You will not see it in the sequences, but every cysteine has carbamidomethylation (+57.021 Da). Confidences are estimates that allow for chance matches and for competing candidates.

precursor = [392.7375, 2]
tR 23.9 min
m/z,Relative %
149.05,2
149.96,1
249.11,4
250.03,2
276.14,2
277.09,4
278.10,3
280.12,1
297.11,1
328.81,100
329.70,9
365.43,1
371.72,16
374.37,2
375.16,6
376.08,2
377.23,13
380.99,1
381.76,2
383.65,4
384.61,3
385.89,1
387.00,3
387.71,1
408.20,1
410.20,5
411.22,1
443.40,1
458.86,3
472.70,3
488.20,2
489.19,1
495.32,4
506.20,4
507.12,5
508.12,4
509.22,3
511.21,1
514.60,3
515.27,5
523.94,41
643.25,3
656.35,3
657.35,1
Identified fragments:
328.81: y6++
375.16: y3+
410.20: b5+
383.65: parent-H2O++
656.35: y6+
488.20: y4+
376.08: y3+ isotope
411.22: b5+ isotope
657.35: y6+ isotope
Leading candidate: GAPALVTR
How sure: 99%
PTMs: none
Molecular formula: C34H61N11O10
Mass error: +0.2 ppm
Share of listed intensity explained: 45%
Measured neutral mass: 783.460 Da
Order not fixed by the main ion series: G1-A2, P3-A4, V6-R8

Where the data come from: Digested with trypsin. Fragmentation type: CID. Fragment tolerance: 0.5 m/z.